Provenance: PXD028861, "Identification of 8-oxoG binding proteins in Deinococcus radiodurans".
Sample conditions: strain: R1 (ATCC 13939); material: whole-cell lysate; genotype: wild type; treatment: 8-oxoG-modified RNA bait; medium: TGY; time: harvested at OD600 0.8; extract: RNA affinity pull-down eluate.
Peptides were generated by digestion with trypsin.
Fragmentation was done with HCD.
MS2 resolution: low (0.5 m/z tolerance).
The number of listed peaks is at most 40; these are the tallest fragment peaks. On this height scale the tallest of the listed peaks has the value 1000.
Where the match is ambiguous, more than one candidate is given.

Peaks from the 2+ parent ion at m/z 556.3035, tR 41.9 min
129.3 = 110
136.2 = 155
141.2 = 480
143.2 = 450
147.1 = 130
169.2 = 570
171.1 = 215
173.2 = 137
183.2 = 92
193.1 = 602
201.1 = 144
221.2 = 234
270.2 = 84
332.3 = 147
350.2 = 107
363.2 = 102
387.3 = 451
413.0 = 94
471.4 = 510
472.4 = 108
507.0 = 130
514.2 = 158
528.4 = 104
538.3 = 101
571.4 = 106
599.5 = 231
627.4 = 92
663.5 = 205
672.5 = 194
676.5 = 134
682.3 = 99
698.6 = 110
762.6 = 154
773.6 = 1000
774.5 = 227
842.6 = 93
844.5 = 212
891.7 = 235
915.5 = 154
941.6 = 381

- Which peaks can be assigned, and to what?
  129.3 (y1-H2O) | 143.2 (a2) | 147.1 (y1) | 171.1 (b2) | 387.3 (y7++) | 471.4 (y9++) | 676.5 (y6) | 773.6 (y7) | 774.5 (y7 iso1) | 844.5 (y8) | 941.6 (y9)

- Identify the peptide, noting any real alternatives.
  {"AVPAPTDAELK": "99%"}

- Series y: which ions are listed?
  y1, y6, y7, y8 and y9.